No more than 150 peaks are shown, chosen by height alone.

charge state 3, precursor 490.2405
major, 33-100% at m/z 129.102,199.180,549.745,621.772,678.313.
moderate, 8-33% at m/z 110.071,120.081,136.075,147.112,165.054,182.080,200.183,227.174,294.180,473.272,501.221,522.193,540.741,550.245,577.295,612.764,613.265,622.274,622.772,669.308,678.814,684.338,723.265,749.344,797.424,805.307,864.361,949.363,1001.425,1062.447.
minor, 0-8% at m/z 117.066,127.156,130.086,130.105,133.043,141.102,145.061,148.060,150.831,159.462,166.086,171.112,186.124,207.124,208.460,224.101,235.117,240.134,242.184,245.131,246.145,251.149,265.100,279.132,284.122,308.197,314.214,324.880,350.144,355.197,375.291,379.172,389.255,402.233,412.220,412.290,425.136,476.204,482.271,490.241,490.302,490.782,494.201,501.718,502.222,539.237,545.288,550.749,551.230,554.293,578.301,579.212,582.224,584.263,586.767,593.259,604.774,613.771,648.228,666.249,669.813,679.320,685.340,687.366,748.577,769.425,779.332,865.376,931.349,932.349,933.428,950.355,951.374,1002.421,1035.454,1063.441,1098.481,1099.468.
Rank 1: ILGSPHDGDGPEKF, probability 99%
Calculated mass: 1467.6994 Da
Bond coverage: 9 of 13
Measured neutral mass: 1467.700 Da
Order taken from the database: H6-D7, G8-D9, G10-E12
Fragment matches:
imm H	110.071
internal GS-CO	117.066
imm F	120.081
internal GS	145.061
y1+	166.086
internal LG	171.112
a2+	199.180
a2+ isotope	200.183
internal PH-CO	207.124
b2+	227.174
internal PH	235.117
internal GPE	284.122
y2+	294.180
internal PHD	350.144
internal PEK	355.197
internal GSPH	379.172
internal GPEK	412.220
precursor+++	490.241
y9++	501.221
y9++ isotope	501.718
internal PHDGD	522.193
y10-H2O++	540.741
y10++	549.745
y10++ isotope	550.245
y10++ 2nd isotope	550.749
y5+	577.295
y5+ isotope	578.301
internal PHDGDG	579.212
y11++	593.259
y12-H2O++	612.764
y12-H2O++ isotope	613.265
y12-H2O++ 2nd isotope	613.771
y12++	621.772
y12++ isotope	622.274
y12++ 2nd isotope	622.772
y13-H2O++	669.308
y13-H2O++ isotope	669.813
y13++	678.313
y13++ isotope	678.814
y13++ 2nd isotope	679.320
y7+	749.344
y9+	1001.425
y9+ isotope	1002.421
y10+	1098.481

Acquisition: Sample conditions: organism: Tityus metuendus; material: crude soluble venom; extract: multi-enzymatic limited digestion (trypsin, Glu-C, chymotrypsin); method: nanoLC-MS/MS, Q Exactive Plus, positive mode, DDA Top12. These are HCD spectra.